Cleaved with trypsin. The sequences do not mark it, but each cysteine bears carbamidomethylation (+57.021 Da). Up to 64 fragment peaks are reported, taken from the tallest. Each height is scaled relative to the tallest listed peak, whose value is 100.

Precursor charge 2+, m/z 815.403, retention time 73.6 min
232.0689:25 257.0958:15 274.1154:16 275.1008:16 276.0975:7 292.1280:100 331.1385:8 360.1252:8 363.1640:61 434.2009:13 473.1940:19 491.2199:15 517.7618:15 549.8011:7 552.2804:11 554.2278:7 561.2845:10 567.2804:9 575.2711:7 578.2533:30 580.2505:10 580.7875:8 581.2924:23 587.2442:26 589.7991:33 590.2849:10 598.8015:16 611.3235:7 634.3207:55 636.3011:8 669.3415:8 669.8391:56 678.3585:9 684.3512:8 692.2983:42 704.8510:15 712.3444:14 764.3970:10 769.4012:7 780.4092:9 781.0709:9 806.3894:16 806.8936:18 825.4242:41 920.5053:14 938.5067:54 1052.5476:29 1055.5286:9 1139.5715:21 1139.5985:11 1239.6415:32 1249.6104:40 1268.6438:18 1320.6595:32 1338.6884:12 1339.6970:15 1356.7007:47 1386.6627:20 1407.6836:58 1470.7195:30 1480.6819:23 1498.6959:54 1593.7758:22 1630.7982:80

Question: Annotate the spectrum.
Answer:
m/z 292.1280: y2
m/z 363.1640: y3
m/z 434.2009: y4
m/z 491.2199: y5
m/z 578.2533: y6
m/z 692.2983: y7
m/z 1055.5286: y10
m/z 575.2711: b6
m/z 712.3444: b7
m/z 825.4242: b8
m/z 938.5067: b9
m/z 1052.5476: b10
m/z 1139.5715: b11
m/z 598.8015: b12++
m/z 634.3207: b13++
m/z 1338.6884: b14
m/z 669.8391: b14++
m/z 1498.6959: b15
m/z 920.5053: b9-H2O
m/z 517.7618: b10-H2O++
m/z 561.2845: b11-H2O++
m/z 589.7991: b12-H2O++
m/z 590.2849: b12-NH3++
m/z 1249.6104: b13-H2O
m/z 1320.6595: b14-H2O
m/z 1480.6819: b15-H2O
m/z 806.3894: precursor-H2O++
m/z 806.8936: precursor-NH3++
m/z 1339.6970: b14 isotope

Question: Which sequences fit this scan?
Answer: EAGGFLHLINSGAACL
Estimated confidence: very high
Alternative assignments: nothing close

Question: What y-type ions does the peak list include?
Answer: y2, y3, y4, y5, y6, y7 and y10.